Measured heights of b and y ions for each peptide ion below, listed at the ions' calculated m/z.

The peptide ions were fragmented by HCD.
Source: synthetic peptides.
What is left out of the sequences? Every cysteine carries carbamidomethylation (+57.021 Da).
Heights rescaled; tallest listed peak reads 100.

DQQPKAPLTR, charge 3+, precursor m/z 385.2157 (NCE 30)
1) (782.49, 9) [y7]
2) (685.44, 25) [y6]
3) (668.34, 3) [b6]
4) (557.34, 56) [y5]
5) (486.30, 100) [y4]
6) (391.75, 32) [y7^2]
7) (389.25, 42) [y3]
8) (372.15, 5) [b3]
9) (343.22, 7) [y6^2]
10) (276.17, 38) [y2]
11) (244.09, 24) [b2]
12) (243.66, 44) [y4^2]
13) (175.12, 31) [y1]

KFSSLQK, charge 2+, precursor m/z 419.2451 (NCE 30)
1) (709.39, 100) [y6]
2) (691.38, 12) [b6]
3) (563.32, 30) [b5]
4) (562.32, 66) [y5]
5) (475.29, 10) [y4]
6) (450.23, 6) [b4]
7) (388.26, 11) [y3]
8) (276.17, 8) [b2]
9) (275.17, 19) [y2]
10) (147.11, 30) [y1]

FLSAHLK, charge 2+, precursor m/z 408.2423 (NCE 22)
1) (668.41, 17) [y6]
2) (555.32, 100) [y5]
3) (468.29, 4) [y4]
4) (397.26, 3) [y3]
5) (348.19, 1) [b3]
6) (334.71, 3) [y6^2]
7) (278.17, 1) [y5^2]
8) (261.16, 20) [b2]
9) (260.20, 2) [y2]
10) (147.11, 2) [y1]

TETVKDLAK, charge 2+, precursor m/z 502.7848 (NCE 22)
1) (903.51, 2) [y8]
2) (858.46, 22) [b8]
3) (787.42, 6) [b7]
4) (774.47, 86) [y7]
5) (674.34, 32) [b6]
6) (673.42, 19) [y6]
7) (574.36, 23) [y5]
8) (559.31, 2) [b5]
9) (452.26, 22) [y8^2]
10) (446.26, 12) [y4]
11) (431.21, 6) [b4]
12) (429.73, 1) [b8^2]
13) (387.74, 100) [y7^2]
14) (332.15, 21) [b3]
15) (331.23, 58) [y3]
16) (231.10, 99) [b2]
17) (218.15, 10) [y2]
18) (147.11, 39) [y1]

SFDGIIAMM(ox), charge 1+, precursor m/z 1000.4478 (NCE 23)
1) (835.40, 60) [b8]
2) (766.35, 15) [y7]
3) (704.36, 99) [b7]
4) (633.32, 85) [b6]
5) (594.30, 8) [y5]
6) (520.24, 60) [b5]
7) (481.21, 100) [y4]
8) (407.16, 8) [b4]
9) (368.13, 60) [y3]
10) (350.13, 4) [b3]
11) (297.09, 26) [y2]
12) (166.05, 16) [y1]

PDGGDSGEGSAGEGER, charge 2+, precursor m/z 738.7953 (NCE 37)
1) (1379.53, 70) [y15]
2) (1264.50, 72) [y14]
3) (1207.48, 28) [y13]
4) (1150.46, 23) [y12]
5) (1035.43, 100) [y11]
6) (948.40, 65) [y10]
7) (891.38, 31) [y9]
8) (762.34, 82) [y8]
9) (705.32, 16) [y7]
10) (618.28, 25) [y6]
11) (547.25, 31) [y5]
12) (442.16, 41) [b5]
13) (361.18, 46) [y3]
14) (327.13, 24) [b4]
15) (270.11, 31) [b3]
16) (213.09, 59) [b2]
17) (175.12, 58) [y1]

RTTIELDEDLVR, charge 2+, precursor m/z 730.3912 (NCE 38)
1) (1303.67, 13) [y11]
2) (1285.66, 7) [b11]
3) (1202.63, 13) [y10]
4) (1186.59, 13) [b10]
5) (1101.58, 8) [y9]
6) (1073.51, 79) [b9]
7) (988.49, 14) [y8]
8) (958.48, 8) [b8]
9) (859.45, 15) [y7]
10) (829.44, 47) [b7]
11) (746.37, 8) [y6]
12) (714.41, 12) [b6]
13) (631.34, 52) [y5]
14) (601.33, 26) [b5]
15) (537.26, 1) [b9^2]
16) (502.30, 18) [y4]
17) (472.29, 8) [b4]
18) (415.22, 1) [b7^2]
19) (387.27, 100) [y3]
20) (359.20, 4) [b3]
21) (357.71, 1) [b6^2]
22) (274.19, 10) [y2]
23) (258.16, 4) [b2]
24) (175.12, 96) [y1]

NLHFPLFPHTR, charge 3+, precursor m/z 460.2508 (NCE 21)
1) (869.47, 19) [b7]
2) (867.48, 10) [y7]
3) (770.43, 2) [y6]
4) (722.40, 47) [b6]
5) (657.35, 11) [y5]
6) (609.31, 5) [b5]
7) (576.31, 28) [y9^2]
8) (552.29, 2) [b9^2]
9) (512.26, 12) [b4]
10) (510.28, 100) [y4]
11) (507.78, 21) [y8^2]
12) (435.24, 5) [b7^2]
13) (434.25, 11) [y7^2]
14) (413.23, 16) [y3]
15) (365.19, 15) [b3]
16) (361.70, 6) [b6^2]
17) (329.18, 13) [y5^2]
18) (305.16, 5) [b5^2]
19) (276.17, 4) [y2]
20) (255.64, 74) [y4^2]
21) (228.13, 5) [b2]
22) (207.12, 3) [y3^2]
23) (175.12, 2) [y1]

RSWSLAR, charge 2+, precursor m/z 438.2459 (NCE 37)
1) (719.38, 49) [y6]
2) (701.37, 20) [b6]
3) (632.35, 28) [y5]
4) (630.34, 35) [b5]
5) (517.25, 45) [b4]
6) (359.24, 6) [y3]
7) (351.19, 1) [b6^2]
8) (315.67, 1) [b5^2]
9) (259.13, 1) [b4^2]
10) (246.16, 7) [y2]
11) (244.14, 5) [b2]
12) (175.12, 100) [y1]

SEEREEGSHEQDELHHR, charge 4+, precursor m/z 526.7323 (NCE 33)
1) (771.80, 38) [b13^2]
2) (760.31, 57) [b6]
3) (707.28, 46) [b12^2]
4) (672.96, 16) [y16^3]
5) (672.81, 13) [y11^2]
6) (649.77, 16) [b11^2]
7) (629.95, 30) [y15^3]
8) (600.78, 13) [y9^2]
9) (562.32, 100) [y4]
10) (532.25, 37) [y8^2]
11) (521.22, 14) [b9^2]
12) (491.89, 15) [y12^3]
13) (449.24, 52) [y3]
14) (448.87, 19) [y11^3]
15) (403.70, 14) [y6^2]
16) (400.86, 27) [y9^3]
17) (346.19, 17) [y5^2]
18) (312.18, 92) [y2]
19) (281.66, 47) [y4^2]
20) (225.12, 55) [y3^2]
21) (217.08, 9) [b2]
22) (175.12, 62) [y1]
23) (156.59, 8) [y2^2]

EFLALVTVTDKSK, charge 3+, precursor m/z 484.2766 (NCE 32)
1) (1061.62, 2) [y10]
2) (990.58, 7) [y9]
3) (877.50, 40) [y8]
4) (778.43, 100) [y7]
5) (677.38, 43) [y6]
6) (587.86, 8) [y11^2]
7) (578.31, 52) [y5]
8) (574.32, 3) [b5]
9) (531.31, 24) [y10^2]
10) (495.80, 17) [y9^2]
11) (477.27, 10) [y4]
12) (461.24, 5) [b4]
13) (439.25, 23) [y8^2]
14) (389.72, 17) [y7^2]
15) (362.24, 17) [y3]
16) (339.20, 3) [y6^2]
17) (289.66, 3) [y5^2]
18) (277.12, 9) [b2]
19) (234.14, 7) [y2]
20) (147.11, 4) [y1]

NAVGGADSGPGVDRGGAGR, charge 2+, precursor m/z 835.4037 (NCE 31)
1) (1495.69, 4) [b18]
2) (1367.63, 1) [b16]
3) (1310.61, 2) [b15]
4) (1253.59, 3) [b14]
5) (1097.49, 4) [b13]
6) (1085.54, 4) [y12]
7) (941.49, 2) [y10]
8) (778.38, 4) [y18^2]
9) (742.86, 10) [y17^2]
10) (693.33, 6) [y16^2]
11) (688.35, 4) [y7]
12) (672.29, 2) [b8]
13) (664.82, 2) [y15^2]
14) (585.26, 4) [b7]
15) (573.32, 22) [y6]
16) (543.28, 100) [y12^2]
17) (499.76, 5) [y11^2]
18) (471.25, 2) [y10^2]
19) (417.22, 10) [y5]
20) (342.18, 2) [b4]
21) (285.16, 8) [b3]
22) (186.09, 8) [b2]
23) (175.12, 3) [y1]